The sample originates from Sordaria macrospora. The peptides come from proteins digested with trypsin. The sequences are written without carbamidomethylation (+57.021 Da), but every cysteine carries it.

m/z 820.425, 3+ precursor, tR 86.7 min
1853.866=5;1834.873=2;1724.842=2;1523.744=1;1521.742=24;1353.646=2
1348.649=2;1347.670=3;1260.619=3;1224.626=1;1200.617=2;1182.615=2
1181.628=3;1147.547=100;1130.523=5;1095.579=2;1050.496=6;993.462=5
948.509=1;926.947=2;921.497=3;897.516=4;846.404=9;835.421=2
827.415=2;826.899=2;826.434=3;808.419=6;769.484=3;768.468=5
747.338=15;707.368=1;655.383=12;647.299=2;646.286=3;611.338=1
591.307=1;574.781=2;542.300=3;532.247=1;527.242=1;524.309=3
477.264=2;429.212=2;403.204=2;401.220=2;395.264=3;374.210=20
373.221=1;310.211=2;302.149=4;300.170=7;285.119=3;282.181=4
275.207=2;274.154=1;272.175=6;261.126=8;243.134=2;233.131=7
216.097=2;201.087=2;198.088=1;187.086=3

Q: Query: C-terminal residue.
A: Arginine, symbol R.

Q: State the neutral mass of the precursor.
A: The calculation (m/z − 1.00728) × 3 returns 2458.253 Da.

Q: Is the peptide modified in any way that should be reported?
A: Affirmative: oxidation on M1.

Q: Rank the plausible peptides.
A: M[Oxidation]IIPAIIESQSLPGFVTNENNR
ID confidence: near certain

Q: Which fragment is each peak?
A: y_3 403.204 | y_4 532.247 | y_5 646.286 | y_6 747.338 | y_7 846.404 | y_9 1050.496 | y_10 1147.547 | y_11 1260.619 | y_12 1347.670 | b_2 261.126 | b_3 374.210 | b_5 542.300 | b_6 655.383 | b_7 768.468 | b_8 897.516 | y_10-NH3 1130.523 | b_3-CH4SO 310.211 | b_10-NH3 1095.579 | b_11-H2O 1181.628 | b_11-NH3 1182.615 | a_2 233.131 | int SQ-H2O 198.088 | int SQ 216.097 | int IE 243.134 | int IPA 282.181 | int PGF 302.149 | int IIPA 395.264 | int PGFV 401.220 | int PAIIE 524.309 | int PAIIES 611.338

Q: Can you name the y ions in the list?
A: y3, y4, y5, y6, y7, y9, y10, y11 and y12.

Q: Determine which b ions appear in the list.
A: b2, b3, b5, b6, b7 and b8.

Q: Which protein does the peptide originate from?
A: Uncharacterized protein (SMACR_04508, A0A8S8ZUT6), residues 1315 to 1336.